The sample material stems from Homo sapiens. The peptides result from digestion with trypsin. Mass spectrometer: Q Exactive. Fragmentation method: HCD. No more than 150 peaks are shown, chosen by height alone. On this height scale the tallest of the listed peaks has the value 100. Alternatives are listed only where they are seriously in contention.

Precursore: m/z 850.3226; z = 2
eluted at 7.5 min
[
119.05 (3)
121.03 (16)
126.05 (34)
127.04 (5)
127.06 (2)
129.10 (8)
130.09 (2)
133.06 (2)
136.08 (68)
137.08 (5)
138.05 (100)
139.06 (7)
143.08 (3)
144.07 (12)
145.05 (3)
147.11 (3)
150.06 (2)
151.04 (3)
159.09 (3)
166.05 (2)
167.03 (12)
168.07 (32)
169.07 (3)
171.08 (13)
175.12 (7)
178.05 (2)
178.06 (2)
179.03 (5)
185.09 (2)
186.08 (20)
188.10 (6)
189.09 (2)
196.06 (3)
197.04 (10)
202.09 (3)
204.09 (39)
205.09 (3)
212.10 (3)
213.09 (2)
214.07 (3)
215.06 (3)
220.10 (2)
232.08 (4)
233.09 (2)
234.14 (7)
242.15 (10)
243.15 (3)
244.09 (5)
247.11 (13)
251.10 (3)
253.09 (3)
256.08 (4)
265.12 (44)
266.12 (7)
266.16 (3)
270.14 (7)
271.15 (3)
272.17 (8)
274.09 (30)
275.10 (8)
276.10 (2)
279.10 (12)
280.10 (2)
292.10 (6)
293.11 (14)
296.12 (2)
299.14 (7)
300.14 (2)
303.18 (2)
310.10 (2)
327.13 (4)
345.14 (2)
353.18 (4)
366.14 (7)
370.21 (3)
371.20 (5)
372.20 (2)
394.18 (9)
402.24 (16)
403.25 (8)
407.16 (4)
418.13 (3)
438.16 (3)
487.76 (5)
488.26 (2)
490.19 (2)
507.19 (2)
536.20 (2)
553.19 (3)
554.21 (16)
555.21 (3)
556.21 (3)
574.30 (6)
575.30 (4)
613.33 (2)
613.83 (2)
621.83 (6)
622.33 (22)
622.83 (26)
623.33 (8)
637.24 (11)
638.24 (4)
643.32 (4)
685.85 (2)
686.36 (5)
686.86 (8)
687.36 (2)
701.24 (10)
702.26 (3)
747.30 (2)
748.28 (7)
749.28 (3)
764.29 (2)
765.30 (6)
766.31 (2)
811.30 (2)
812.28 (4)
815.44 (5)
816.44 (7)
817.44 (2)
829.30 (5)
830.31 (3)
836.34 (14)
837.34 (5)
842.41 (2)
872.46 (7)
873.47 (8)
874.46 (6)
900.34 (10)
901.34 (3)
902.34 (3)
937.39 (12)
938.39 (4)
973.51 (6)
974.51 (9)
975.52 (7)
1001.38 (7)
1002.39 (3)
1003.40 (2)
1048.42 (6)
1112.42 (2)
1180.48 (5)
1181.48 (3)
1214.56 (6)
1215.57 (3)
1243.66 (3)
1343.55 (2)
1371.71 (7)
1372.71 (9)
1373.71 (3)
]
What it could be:
  EYYDQTAQM(ox)C(cam)C(cam)SK, 99%
Formula: C68H102N18O27S3; Explained intensity: 29%; Cleavages seen: 9 of 12; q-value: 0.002; Protein match: Tumor necrosis factor receptor superfamily member 1B (TNFRSF1B, P20333); Protein's organism: Homo sapiens; Measured neutral mass: 1698.631 Da
Fragment ions: 129.10 -> y1-H2O, 130.09 -> y1-NH3, 136.08 -> imm(Y), 137.08 -> imm(Y) iso1, 147.11 -> y1, 234.14 -> y2, 265.12 -> a2, 266.12 -> a2 iso1, 275.10 -> b2-H2O, 276.10 -> b2-H2O iso1, 293.11 -> b2, 327.13 -> internal-DQT-H2O, 345.14 -> internal-DQT, 394.18 -> y3, 407.16 -> internal-YDQ, 438.16 -> b3-H2O, 536.20 -> y4-H2O, 553.19 -> b4-H2O, 554.21 -> y4, 555.21 -> y4 iso1, 637.24 -> y5-CH4SO, 638.24 -> y5-CH4SO iso1, 701.24 -> y5, 765.30 -> y6-CH4SO, 812.28 -> y6-NH3, 829.30 -> y6, 830.31 -> y6 iso1, 836.34 -> y7-CH4SO, 837.34 -> y7-CH4SO iso1, 900.34 -> y7, 901.34 -> y7 iso1, 902.34 -> y7 iso2, 937.39 -> y8-CH4SO, 938.39 -> y8-CH4SO iso1, 1001.38 -> y8, 1112.42 -> y9-NH3